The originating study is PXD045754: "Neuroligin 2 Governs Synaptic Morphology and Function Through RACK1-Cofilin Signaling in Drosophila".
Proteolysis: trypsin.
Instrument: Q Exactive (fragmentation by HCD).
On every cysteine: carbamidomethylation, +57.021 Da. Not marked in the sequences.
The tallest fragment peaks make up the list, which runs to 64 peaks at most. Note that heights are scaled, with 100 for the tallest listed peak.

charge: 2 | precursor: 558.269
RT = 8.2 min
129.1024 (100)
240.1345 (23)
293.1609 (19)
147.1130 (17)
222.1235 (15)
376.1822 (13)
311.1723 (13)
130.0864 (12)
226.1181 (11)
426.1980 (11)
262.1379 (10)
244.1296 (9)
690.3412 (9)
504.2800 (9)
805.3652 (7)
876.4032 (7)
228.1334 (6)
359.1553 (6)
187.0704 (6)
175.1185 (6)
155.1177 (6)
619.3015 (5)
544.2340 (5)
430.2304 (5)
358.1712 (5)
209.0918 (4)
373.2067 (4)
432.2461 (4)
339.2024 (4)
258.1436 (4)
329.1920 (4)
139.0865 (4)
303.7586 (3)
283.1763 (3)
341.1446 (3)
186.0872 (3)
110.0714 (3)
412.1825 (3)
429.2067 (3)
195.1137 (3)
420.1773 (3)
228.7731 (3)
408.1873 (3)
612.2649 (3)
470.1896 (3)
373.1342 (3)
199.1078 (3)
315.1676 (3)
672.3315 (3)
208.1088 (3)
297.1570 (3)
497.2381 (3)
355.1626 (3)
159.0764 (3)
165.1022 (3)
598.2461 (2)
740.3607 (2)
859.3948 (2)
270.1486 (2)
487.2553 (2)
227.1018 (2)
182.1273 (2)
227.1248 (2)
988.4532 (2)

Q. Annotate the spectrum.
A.
- y1 +K, 147.1130
- y2 +D, 262.1379
- y3 +N, 376.1822
- y4 +K, 504.2800
- y5 +D, 619.3015
- y6 +A, 690.3412
- y7 +D, 805.3652
- y8 +A, 876.4032
- b2 +(pyro)-QK, 240.1345
- b3 +A, 311.1723
- b4 +D, 426.1980
- b5 +A, 497.2381
- b6 +D, 612.2649
- b7 +K, 740.3607
- y1-H2O, 129.1024
- y1-NH3, 130.0864
- y2-H2O, 244.1296
- y3-H2O, 358.1712
- y3-NH3, 359.1553
- y4-NH3, 487.2553
- y6-H2O, 672.3315
- y8-NH3, 859.3948
- b2-H2O, 222.1235
- b3-H2O, 293.1609
- b4-H2O, 408.1873
- a3, 283.1763
- internal AD-CO, 159.0764
- internal AD, 187.0704
- internal KAD, 315.1676
- internal ADAD, 373.1342
- internal ADKN, 429.2067

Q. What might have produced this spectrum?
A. (pyro)-QKADADKNDK (confidence 99%)

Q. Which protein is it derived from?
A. Heat shock protein 83 (Hsp83, P02828), residues 633 to 642.

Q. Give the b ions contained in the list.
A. b2, b3, b4, b5, b6 and b7.

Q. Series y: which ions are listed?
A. y1, y2, y3, y4, y5, y6, y7 and y8.